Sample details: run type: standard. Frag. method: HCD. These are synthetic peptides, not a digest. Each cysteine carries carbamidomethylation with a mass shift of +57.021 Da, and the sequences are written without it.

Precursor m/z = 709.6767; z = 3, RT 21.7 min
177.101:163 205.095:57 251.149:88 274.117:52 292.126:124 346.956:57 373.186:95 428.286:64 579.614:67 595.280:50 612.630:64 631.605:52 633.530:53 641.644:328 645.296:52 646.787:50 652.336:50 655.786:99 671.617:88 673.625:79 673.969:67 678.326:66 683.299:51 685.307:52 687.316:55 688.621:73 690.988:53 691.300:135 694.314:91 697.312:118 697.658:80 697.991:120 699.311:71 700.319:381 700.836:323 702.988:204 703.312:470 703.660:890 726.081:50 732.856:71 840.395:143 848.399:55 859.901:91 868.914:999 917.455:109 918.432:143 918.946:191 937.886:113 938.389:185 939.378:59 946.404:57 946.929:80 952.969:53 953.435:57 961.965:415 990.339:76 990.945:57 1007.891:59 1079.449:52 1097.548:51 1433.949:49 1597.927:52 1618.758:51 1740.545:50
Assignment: GFSVGSQLQAHQRCHTGEK
How sure: fairly high, 90%
Other candidates: none in contention
Explained intensity: 46%; Bond coverage: 6 of 18; Precursor neutral mass: 2126.008 Da; Order taken from the database: G1-F2, S6-Q7, L8-E18
Interpreted peaks: a2 = 177.101, b2 = 205.095, b3-H2O = 274.117, b3 = 292.126, b4-H2O = 373.186, y16+++ = 612.630, y17+++ = 641.644, b7-H2O = 645.296, prec-H2O+++ = 703.660, y12++ = 732.856, y14++ = 840.395, y15-H2O++ = 859.901, y15++ = 868.914, y16++ = 918.432, y17-H2O++ = 952.969, y17-NH3++ = 953.435, y17++ = 961.965, b18++ = 990.945